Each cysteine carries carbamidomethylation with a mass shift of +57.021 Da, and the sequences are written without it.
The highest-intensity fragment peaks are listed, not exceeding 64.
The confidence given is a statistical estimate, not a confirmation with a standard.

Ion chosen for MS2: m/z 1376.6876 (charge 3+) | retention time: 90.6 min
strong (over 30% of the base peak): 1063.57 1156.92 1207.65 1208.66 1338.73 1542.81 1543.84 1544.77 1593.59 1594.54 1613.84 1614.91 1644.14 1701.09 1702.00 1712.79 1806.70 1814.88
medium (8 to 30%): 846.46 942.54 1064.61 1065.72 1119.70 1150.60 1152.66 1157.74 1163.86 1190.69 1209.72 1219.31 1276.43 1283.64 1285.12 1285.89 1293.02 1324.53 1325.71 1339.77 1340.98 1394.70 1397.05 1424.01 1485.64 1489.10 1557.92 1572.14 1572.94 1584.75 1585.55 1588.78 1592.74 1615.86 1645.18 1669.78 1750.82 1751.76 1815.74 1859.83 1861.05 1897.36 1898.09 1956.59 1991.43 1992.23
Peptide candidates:
1. DGVIQQVDTPQNLYDKPQNLFVAGFMGSPQMNFLDAK via the M+2 peak | 0.80
2. anything else | 0.20
Measured neutral mass: 4127.041 Da (M+2 peak)
Interpreted peaks:
m/z 1063.57: y9
m/z 1064.61: y9 isotope
m/z 1150.60: y10
m/z 1156.92: y21++
m/z 1190.69: y11-NH3
m/z 1207.65: y11
m/z 1208.66: y11 isotope
m/z 1293.02: b23++
m/z 1338.73: y12
m/z 1339.77: y12 isotope
m/z 1394.70: b25++
m/z 1485.64: y13
m/z 1489.10: b27++
m/z 1542.81: y14
m/z 1613.84: y15
m/z 1614.91: y15 isotope
m/z 1669.78: b15-NH3
m/z 1712.79: y16
m/z 1814.88: b16
m/z 1815.74: b16 isotope
m/z 1859.83: y17
m/z 1897.36: b34++

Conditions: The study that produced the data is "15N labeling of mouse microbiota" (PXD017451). Experimental condition: organism: Mus musculus gut microbiota; material: stool; treatment: 15N-labelled diet; mixture: labelled sample plus unlabelled day 0 reference. Proteolysis was carried out with trypsin. Acquired on LTQ Orbitrap Elite with CID. Expect fragment mass errors of up to 0.5 m/z.